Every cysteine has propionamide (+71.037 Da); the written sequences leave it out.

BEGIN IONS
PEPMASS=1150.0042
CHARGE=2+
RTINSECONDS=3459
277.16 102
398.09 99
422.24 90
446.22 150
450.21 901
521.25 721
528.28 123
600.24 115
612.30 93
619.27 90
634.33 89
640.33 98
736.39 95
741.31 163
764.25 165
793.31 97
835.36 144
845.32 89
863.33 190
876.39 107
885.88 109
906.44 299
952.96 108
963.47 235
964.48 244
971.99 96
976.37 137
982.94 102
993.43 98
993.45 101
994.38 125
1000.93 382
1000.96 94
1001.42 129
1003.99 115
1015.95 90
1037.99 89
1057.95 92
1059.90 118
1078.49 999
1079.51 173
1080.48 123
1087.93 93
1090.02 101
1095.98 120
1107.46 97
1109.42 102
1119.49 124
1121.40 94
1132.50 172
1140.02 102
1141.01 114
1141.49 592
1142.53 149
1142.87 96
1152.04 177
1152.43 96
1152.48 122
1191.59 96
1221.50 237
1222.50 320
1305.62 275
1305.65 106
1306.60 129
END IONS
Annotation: 450.21 -> y3, 521.25 -> y4, 600.24 -> b6-H2O, 634.33 -> y5, 845.32 -> b8-H2O, 863.33 -> b8, 876.39 -> y16-NH3++, 906.44 -> y8, 963.47 -> y9, 964.48 -> y9 isotope, 976.37 -> b9-H2O, 994.38 -> b9, 1078.49 -> y10, 1141.01 -> p-H2O++, 1141.49 -> p-NH3++, 1191.59 -> y11, 1221.50 -> b11, 1222.50 -> b11 isotope, 1305.62 -> y12
Peptide call: EGICGSCAMNIN(deam)GGNTLACTR
Est. probability: 90%
Monoisotopic mass: 2297.9861 Da; Mass error: +3.4 ppm; Backbone bonds with an ion: 9 of 20; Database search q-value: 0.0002; Protein's organism: Homo sapiens; Precursor neutral mass: 2297.994 Da

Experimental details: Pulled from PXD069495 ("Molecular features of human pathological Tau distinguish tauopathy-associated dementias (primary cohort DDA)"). The biological source of the sample is Homo sapiens. The sample: material: cerebral cortex; clinical group: Alzheimer disease; extract: sarkosyl-insoluble fraction. Proteins were subjected to digestion with trypsin. Mass spectrometer: timsTOF Pro.